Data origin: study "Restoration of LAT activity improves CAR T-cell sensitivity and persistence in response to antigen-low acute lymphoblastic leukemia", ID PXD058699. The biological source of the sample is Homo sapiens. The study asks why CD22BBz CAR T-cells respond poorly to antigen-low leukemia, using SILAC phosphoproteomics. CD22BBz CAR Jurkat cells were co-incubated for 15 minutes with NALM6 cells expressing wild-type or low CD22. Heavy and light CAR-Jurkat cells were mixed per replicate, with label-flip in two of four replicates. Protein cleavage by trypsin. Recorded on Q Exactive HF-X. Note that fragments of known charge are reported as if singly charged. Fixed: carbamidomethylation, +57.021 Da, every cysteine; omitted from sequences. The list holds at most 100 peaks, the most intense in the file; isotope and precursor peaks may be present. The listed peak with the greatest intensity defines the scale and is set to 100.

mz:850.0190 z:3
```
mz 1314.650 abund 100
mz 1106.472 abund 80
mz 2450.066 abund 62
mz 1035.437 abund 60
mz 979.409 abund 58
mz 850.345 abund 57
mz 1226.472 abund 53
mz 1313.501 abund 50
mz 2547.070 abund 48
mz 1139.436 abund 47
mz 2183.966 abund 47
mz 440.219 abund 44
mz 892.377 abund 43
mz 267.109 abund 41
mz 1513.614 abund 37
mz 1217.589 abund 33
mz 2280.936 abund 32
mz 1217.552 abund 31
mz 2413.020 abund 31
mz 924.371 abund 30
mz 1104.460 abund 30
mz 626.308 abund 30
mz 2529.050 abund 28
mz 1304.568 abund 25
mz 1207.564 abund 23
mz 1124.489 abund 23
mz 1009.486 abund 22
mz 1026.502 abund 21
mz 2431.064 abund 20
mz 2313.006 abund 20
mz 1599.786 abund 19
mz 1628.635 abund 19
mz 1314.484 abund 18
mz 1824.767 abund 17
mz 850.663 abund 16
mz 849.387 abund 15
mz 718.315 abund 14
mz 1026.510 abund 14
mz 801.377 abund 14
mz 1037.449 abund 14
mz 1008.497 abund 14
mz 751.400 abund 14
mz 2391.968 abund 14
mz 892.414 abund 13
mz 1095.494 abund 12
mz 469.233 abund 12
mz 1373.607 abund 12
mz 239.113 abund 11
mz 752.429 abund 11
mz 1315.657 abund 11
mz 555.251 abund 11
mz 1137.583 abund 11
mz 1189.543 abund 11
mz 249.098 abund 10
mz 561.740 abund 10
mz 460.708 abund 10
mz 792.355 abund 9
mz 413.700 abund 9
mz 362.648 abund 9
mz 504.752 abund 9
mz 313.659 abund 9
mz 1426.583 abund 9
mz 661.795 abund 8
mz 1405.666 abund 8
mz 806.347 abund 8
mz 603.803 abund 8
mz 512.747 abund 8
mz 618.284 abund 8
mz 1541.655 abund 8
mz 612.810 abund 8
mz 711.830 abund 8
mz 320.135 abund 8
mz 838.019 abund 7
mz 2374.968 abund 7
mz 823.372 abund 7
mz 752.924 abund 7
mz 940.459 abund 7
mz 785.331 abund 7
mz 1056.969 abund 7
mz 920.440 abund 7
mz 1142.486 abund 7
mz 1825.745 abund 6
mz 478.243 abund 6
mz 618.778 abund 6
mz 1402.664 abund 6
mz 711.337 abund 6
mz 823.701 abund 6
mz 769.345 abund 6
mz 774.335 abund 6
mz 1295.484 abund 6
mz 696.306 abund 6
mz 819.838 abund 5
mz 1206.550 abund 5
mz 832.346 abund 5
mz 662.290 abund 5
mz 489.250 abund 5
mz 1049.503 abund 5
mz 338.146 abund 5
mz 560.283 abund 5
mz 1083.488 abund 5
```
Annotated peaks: 1035.437 b9; 979.409 y9; 1226.472 y11; 1313.501 y12; 1139.436 y10; 2183.966 y21-H3PO4; 440.219 y4; 892.377 y8; 267.109 b2; 1513.614 y14; 1217.552 b11-H2O; 1104.460 b10-H2O; 626.308 b6-H3PO4; 1304.568 b12-H2O; 2313.006 y22-H3PO4; 1628.635 y15; 1824.767 y17; 718.315 y6; 469.233 b9-H3PO4++; 239.113 a2; 555.251 y5; 1137.583 b11-H3PO4; 249.098 b2-H2O; 561.740 b10++; 460.708 b8++; 362.648 b6++; 313.659 b6-H3PO4++; 1426.583 y13; 661.795 b12++; 512.747 b10-H3PO4++; 618.284 b11++; 612.810 b12-H3PO4++; 320.135 b3-H2O; 823.372 b16-H3PO4++; 785.331 b14++; 1056.969 y20-H3PO4++; 1295.484 y12-H2O; 696.306 b13-H2O++; 819.838 b15-H2O++; 338.146 b3
Call: HEAGR(+6)S(ph)PVDSLSSCSSSYDGSDR(+6), confident, 99%
Molecular formula: C84[13C]12H151N32O45PS; Precursor error: -0.8 ppm; Cleavages seen: 14 of 22; Protein match: Myocyte-specific enhancer factor 2C (MEF2C, Q06413); Residues: 414-436; Residues the ladder does not order: H1-E2, G4-S6, P7-V8, G20-R23